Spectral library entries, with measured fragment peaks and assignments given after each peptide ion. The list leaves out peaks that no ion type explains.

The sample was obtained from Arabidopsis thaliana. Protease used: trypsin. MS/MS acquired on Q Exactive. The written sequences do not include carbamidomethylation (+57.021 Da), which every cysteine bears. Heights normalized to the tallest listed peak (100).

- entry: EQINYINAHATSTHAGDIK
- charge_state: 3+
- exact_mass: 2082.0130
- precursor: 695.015
    391.198; I=21 [int INY]
    467.222; I=15 [b4-H2O]
    503.278; I=22 [y5]
    569.287; I=25 [y11++]
    661.828; I=50 [y13++]
    718.376; I=48 [y14++]
    799.908; I=22 [y15++]
    856.923; I=65 [y16++]
    913.463; I=58 [y17++]
    929.468; I=38 [y9]
    1000.516; I=100 [y10]
    1137.567; I=30 [y11]
    1322.660; I=54 [y13]
P(correct): 99%